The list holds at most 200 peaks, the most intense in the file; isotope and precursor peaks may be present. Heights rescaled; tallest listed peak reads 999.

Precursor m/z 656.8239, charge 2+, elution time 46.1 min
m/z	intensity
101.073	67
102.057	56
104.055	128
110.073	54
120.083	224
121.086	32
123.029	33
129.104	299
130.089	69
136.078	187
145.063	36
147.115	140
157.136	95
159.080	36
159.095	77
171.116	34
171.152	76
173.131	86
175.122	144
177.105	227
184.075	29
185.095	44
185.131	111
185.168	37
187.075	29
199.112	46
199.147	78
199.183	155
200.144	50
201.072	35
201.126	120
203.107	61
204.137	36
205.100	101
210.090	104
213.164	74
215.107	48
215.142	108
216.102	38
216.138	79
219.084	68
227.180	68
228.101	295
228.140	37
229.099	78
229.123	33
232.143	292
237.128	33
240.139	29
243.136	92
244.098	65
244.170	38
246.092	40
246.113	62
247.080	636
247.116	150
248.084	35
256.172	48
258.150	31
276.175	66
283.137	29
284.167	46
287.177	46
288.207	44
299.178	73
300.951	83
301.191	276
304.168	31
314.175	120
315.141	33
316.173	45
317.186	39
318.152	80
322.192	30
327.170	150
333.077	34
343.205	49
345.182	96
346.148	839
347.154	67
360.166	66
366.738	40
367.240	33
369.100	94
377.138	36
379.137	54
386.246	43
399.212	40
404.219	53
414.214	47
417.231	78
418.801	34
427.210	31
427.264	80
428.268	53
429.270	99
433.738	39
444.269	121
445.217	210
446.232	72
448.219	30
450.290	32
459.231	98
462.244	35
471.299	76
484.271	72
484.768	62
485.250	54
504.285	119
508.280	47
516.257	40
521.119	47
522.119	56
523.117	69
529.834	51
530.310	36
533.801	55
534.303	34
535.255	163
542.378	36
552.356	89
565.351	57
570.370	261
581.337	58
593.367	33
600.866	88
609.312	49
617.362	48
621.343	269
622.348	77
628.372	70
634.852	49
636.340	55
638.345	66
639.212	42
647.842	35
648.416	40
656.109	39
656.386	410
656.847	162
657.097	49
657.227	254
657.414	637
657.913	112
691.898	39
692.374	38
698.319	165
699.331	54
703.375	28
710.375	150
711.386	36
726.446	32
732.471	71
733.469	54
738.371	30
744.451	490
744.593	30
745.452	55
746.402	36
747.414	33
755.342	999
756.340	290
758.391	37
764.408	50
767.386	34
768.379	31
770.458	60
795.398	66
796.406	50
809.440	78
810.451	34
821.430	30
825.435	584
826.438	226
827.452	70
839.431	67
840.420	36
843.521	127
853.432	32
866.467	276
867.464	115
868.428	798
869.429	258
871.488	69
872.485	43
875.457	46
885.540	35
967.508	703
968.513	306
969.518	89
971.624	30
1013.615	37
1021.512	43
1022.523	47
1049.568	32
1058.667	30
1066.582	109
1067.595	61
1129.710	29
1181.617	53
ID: MDVVLGYSTDGR
Match confidence: 0.99
PTMs: none; Formula: C55H89N15O20S; Error: +15.5 ppm; Share of listed intensity explained: 27%; Backbone bonds with an ion: 9 of 11; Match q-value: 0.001; Measured neutral mass: 1311.633 Da; Residues the ladder does not order: M1-D2, T9-D10
Fragment annotation: 104.055 (imm(M)), 136.078 (imm(Y)), 175.122 (y1), 219.084 (a2), 232.143 (y2), 247.080 (b2), 248.084 (b2 iso1), 314.175 (internal DVV), 318.152 (a3), 346.148 (b3), 347.154 (b3 iso1), 427.210 (b4-H2O), 427.264 (internal DVVL), 445.217 (b4), 448.219 (y4), 535.255 (y5), 698.319 (y6), 755.342 (y7), 756.340 (y7 iso1), 868.428 (y8), 869.429 (y8 iso1)

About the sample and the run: Peptides were generated by digestion with trypsin. MS instrument: Q Exactive HF-X | fragmentation: HCD.